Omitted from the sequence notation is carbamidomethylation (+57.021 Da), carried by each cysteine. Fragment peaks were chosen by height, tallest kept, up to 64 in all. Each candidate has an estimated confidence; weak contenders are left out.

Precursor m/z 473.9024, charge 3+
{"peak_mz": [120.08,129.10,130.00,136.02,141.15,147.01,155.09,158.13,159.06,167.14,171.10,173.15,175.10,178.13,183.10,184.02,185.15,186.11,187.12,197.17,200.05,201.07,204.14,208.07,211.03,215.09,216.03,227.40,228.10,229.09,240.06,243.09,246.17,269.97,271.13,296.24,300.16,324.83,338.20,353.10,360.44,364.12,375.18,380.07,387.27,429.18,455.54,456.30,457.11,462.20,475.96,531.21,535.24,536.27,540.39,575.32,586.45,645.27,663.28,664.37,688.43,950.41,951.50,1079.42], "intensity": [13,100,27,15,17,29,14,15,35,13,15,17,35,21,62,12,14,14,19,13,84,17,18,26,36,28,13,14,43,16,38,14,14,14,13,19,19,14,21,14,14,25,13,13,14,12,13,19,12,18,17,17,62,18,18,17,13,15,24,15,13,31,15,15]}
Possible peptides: {"LNIEGTEKGNCGK": 0.99}
Mods: only the fixed ones
Chemical formula: C57H98N18O22S
Precursor error: +2.1 ppm
Explained intensity: 43%
Backbone bonds with an ion: 9 of 12
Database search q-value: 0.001
Measured neutral mass: 1418.685 Da
Stretches of unproven order: L1-N2, G5-E7
Peak labels:
129.10	y1-H2O
147.01	y1
186.11	y2-H2O
187.12	y2-NH3
200.05	a2
204.14	y2
211.03	b2-NH3
228.10	b2
240.06	y4²⁺
364.12	y3
475.96	y9²⁺
535.24	y5
536.27	y5+i
540.39	y10²⁺
663.28	y6
950.41	y9
951.50	y9+i
1079.42	y10

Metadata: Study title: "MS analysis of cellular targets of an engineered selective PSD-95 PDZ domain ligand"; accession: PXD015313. Sample species: Rattus norvegicus. Experimental condition: strain: Sprague-Dawley; material: brain lysate pull-down; extract: streptavidin pull-down, in-gel tryptic digest. Proteins were subjected to digestion with trypsin. Note that the data were acquired on Orbitrap Fusion Lumos with HCD fragmentation. Fragment tolerance: 0.5 m/z.